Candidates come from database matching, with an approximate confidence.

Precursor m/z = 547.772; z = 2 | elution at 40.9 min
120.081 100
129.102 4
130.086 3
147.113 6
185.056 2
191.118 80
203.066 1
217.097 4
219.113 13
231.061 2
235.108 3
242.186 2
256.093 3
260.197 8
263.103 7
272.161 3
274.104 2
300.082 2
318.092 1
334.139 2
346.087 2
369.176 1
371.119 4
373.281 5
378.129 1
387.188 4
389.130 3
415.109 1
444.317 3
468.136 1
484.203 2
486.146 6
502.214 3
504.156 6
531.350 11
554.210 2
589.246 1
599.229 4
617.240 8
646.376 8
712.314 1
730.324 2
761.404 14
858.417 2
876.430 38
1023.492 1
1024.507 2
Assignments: {"147.113": "y1 +K", "260.197": "y2 +L", "373.281": "y3 +L", "444.317": "y4 +A", "531.350": "y5 +S", "646.376": "y6 +D", "761.404": "y7 +D", "876.430": "y8 +D", "1023.492": "y9 +F", "219.113": "b2 +AF", "334.139": "b3 +D", "129.102": "y1-18", "130.086": "y1-17", "242.186": "y2-18", "858.417": "y8-18", "191.118": "a2", "185.056": "int. DS-18", "203.066": "int. DS", "231.061": "int. DD", "235.108": "int. FD-28", "256.093": "int. DSA-18", "263.103": "int. FD", "272.161": "int. SAL", "274.104": "int. DSA", "300.082": "int. DDS-18", "318.092": "int. DDS", "346.087": "int. DDD", "378.129": "int. FDD", "387.188": "int. DSAL", "389.130": "int. DDSA", "120.081": "Imm-F"}
Suggested sequence: AFDDDSALLK
Probability correct: 99%
PTMs: none
Formula: C48H75N11O18
Matched intensity: 88%
Bond coverage: 9 of 9
From protein: Deoxyhypusine hydroxylase (DOHH, Q9BU89)
Taxon: Homo sapiens

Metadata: Species of origin: Homo sapiens. Ion dissociation was performed by HCD.